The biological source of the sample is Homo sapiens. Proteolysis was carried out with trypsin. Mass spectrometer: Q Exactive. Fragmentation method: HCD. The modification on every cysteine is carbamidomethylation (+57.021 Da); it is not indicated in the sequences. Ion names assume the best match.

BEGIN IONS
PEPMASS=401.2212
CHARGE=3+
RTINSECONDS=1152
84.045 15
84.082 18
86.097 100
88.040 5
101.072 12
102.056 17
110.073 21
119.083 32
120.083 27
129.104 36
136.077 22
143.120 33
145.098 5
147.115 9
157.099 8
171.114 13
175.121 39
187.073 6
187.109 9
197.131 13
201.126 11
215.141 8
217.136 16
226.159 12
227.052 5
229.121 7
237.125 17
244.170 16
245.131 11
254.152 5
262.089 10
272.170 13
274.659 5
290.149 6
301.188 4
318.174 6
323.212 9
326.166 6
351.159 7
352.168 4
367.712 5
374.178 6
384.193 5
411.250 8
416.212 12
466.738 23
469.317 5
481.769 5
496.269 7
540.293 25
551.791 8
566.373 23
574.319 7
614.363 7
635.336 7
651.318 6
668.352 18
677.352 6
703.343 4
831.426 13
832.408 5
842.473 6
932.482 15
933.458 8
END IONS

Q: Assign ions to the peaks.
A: [(175.12, "y1"), (290.15, "y2"), (540.29, "y4"), (668.35, "y5"), (831.43, "y6"), (416.21, "y6^2"), (466.74, "y7^2"), (551.79, "y9^2"), (157.10, "b2"), (326.17, "y5-17^2"), (129.10, "a2"), (143.12, "int. GI-28"), (171.11, "int. GI"), (197.13, "int. IT-18"), (201.13, "int. ID-28"), (215.14, "int. IT"), (229.12, "int. ID"), (84.05, "immonium Q-17"), (86.10, "immonium L/I"), (88.04, "immonium D"), (101.07, "immonium Q"), (110.07, "immonium H"), (136.08, "immonium Y")]

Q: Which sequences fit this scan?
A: VGITYQHIDR - very strong